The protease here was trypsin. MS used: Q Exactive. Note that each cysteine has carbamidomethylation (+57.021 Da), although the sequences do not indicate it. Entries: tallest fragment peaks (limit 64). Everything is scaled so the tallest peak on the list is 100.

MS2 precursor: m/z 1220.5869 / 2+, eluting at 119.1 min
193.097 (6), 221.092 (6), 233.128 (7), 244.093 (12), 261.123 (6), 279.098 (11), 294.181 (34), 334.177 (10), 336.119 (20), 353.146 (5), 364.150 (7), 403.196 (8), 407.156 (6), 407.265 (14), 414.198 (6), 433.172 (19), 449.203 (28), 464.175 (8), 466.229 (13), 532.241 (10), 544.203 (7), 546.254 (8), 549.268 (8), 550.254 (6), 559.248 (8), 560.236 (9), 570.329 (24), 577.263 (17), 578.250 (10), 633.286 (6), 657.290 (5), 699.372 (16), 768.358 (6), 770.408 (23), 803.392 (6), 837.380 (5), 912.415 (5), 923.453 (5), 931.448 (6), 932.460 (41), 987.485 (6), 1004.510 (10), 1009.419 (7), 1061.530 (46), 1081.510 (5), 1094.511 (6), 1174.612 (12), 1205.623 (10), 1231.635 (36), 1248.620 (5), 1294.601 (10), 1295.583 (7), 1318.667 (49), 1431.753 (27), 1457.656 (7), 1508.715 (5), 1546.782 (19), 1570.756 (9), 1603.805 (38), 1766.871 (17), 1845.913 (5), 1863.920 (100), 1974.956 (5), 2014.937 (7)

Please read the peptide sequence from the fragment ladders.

Precursor: m/z 1220.5869; charge: 2+; neutral mass: 2439.159 Da.

Reading from the C-terminal end, the y series starts at water plus a proton (19.018):
y2 294.181: +275.163 = a gap consistent with F + K
y3 407.265: +113.084 = L/I
y4 570.329: +163.064 = Y
y5 699.372: +129.043 = E
y6 770.408: +71.036 = A
y8 1004.510: +234.102 = a gap consistent with A + Y, or F + S, or H + P
y9 1061.530: +57.020 = G
y10 1174.612: +113.082 = L/I
y11 1231.635: +57.023 = G
y12 1318.667: +87.032 = S
y13 1431.753: +113.086 = L/I
y14 1546.782: +115.029 = D
y15 1603.805: +57.023 = G
y16 1766.871: +163.066 = Y
y17 1863.920: +97.049 = P
Last y -> MH+ (whole peptide): 576.25 = an unresolved gap

b series, read from the N-terminus, beginning at a proton (1.007):
b 334.177: +333.170 = an unresolved gap
b 449.203: +115.026 = D
b 577.263: +128.060 = Q
b 837.380: +260.117 = a gap consistent with L/I + M(+15.99), or P + Y
b 1009.419: +172.039 = a gap consistent with D + G

Sequence with mass gaps: [333.170]DQPYGDLSGLG[234.102]AEYL[275.163]. I and L are not distinguished.

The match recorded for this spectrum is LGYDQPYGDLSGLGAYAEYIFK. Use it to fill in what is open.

The gap of 333.170 is LGY, calculated 333.169.
The gap of 234.102 is AY, calculated 234.100.
The gap of 275.163 is FK, calculated 275.163.
The whole peptide comes to 2439.163 Da, against 2439.159 measured.

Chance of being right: 0.99
Peak assignments:
m/z 294.181: y2
m/z 407.265: y3
m/z 570.329: y4
m/z 699.372: y5
m/z 770.408: y6
m/z 1004.510: y8
m/z 1061.530: y9
m/z 1174.612: y10
m/z 1231.635: y11
m/z 1318.667: y12
m/z 1431.753: y13
m/z 1546.782: y14
m/z 1603.805: y15
m/z 1766.871: y16
m/z 1863.920: y17
m/z 932.460: y17^2
m/z 334.177: b3
m/z 449.203: b4
m/z 577.263: b5
m/z 837.380: b7
m/z 1009.419: b9
m/z 987.485: y8-NH3
m/z 1845.913: y17-H2O
m/z 923.453: y17-H2O^2
m/z 1974.956: y18-NH3
m/z 559.248: b5-H2O
m/z 560.236: b5-NH3
m/z 657.290: b6-NH3
m/z 549.268: a5
m/z 193.097: int. GY-CO
m/z 221.092: int. GY
m/z 233.128: int. PY-CO
m/z 244.093: int. DQ
m/z 261.123: int. PY
m/z 279.098: int. YD
m/z 336.119: int. GYD
m/z 364.150: int. YAE
m/z 407.156: int. YDQ
m/z 433.172: int. PYGD
m/z 464.175: int. GYDQ
m/z 546.254: int. PYGDL
m/z 633.286: int. PYGDLS